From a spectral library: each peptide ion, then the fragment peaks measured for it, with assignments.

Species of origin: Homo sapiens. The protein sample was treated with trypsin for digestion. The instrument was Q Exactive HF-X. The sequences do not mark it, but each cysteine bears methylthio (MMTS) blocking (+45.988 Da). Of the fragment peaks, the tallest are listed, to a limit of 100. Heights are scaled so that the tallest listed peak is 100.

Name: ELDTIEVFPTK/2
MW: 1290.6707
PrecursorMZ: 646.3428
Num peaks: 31
106.57 15
120.08 32 immonium F
197.13 15
215.14 44 a2
224.53 12
225.64 65
225.67 100
243.13 19 b2
243.64 12
276.29 12
340.15 15 b3-H2O
345.21 51 y3
422.11 13
423.19 22
428.69 12
441.20 33 b4-H2O
467.31 13
492.28 28 y4
502.13 13
509.76 18
536.27 17
591.35 15 y5
602.36 14
610.29 18
658.38 26
697.33 19
720.40 68 y6
833.48 32 y7
935.53 18
983.83 15
1049.55 53 y9
Chance of being right: 99%

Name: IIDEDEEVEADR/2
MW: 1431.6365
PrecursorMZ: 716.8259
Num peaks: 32
112.05 5
133.70 2
141.52 3
152.06 3
175.12 6 y1
199.18 81 a2
217.63 3
227.18 38 b2
245.07 5 internal DE
266.50 3
290.15 4 y2
302.78 3
342.20 13 b3
360.10 3
361.18 8 y3
471.24 5 b4
490.23 15 y4
586.27 6 b5
589.29 13 y5
660.28 4 y11 2+
707.82 4 prec-H2O 2+
708.32 4 prec-NH3 2+
790.80 3
847.38 12 y7
848.37 3
962.41 19 y8
973.03 3
1091.44 14 y9
1188.45 6 y10-H2O
1206.47 100 y10
1206.79 6
1319.57 6 y11
Chance of being right: 99%

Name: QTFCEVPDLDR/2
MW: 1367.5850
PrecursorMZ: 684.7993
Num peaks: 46
114.09 5
120.08 28 immonium F
120.09 5
136.07 6
175.12 8 y1
185.09 6
202.12 6 a2
212.10 11 b2-H2O
213.09 14 b2-NH3
230.11 15 b2
233.17 7
235.14 14
261.16 8
279.05 15 internal CE
308.16 10 y5 2+
326.17 11 internal EVP
342.14 8
344.18 8
360.15 7 b3-NH3
403.23 6 y3
429.09 9
473.24 12
481.16 8
491.25 5
509.15 11 b4-NH3
526.18 6 b4
564.20 6
615.31 100 y5
637.22 6
638.19 9 b5-NH3
639.20 9
667.28 6
675.79 70 prec-H2O 2+
714.38 25 y6
765.29 66
809.95 7
843.42 14 y7
878.37 11
895.49 11
895.98 14
979.49 6
983.55 6
992.41 17 y8
1025.45 15
1139.49 32 y9
1240.53 6 y10
Chance of being right: 99%

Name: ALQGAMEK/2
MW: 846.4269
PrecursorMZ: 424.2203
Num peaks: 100
101.07 23 immonium Q
102.06 6 immonium E
104.05 21 immonium M
110.07 28
112.09 4
115.09 4
116.07 5
119.05 3
120.08 34
125.07 2
127.09 4
129.07 5
129.10 43 y1-H2O
130.09 33 y1-NH3
131.12 5
136.08 40
140.08 3
141.07 4
141.10 3
145.06 2
147.10 2
147.11 40 y1
156.08 13
157.10 5
157.13 100 a2
158.09 8
166.06 3
167.09 3
168.08 5
169.06 4
169.10 2
171.08 2
173.09 3
173.13 3
175.09 3
175.12 25
176.11 4
178.09 4
182.13 3
185.13 15 b2
186.09 9
194.06 3
195.09 4
197.13 4
199.07 2
199.18 3
200.10 3
201.12 3
202.08 3
211.12 3
212.10 4
213.10 11
213.12 3
215.09 4
215.14 4
216.10 5
221.13 3
223.11 3
226.08 3
226.87 10
226.90 8
231.11 4
233.09 5
234.14 2
239.11 17
240.10 8
240.13 12
242.15 4
244.09 4
244.17 4
246.18 3
250.12 4
257.12 18 internal QGA
258.14 27 y2-H2O
260.11 6 internal GAM
261.09 12
276.16 16 y2
278.15 3
289.16 3
290.15 7
295.14 22
309.12 5
325.15 5
327.09 3
327.13 4
342.16 4
345.14 3
370.15 7
398.17 3
407.20 10 y3
408.20 3
416.22 3
462.27 2
478.23 5 y4
499.20 4
513.27 3
517.21 3
535.26 13 y5
645.30 5 y6-H2O
646.29 10 y6-NH3
Chance of being right: 99%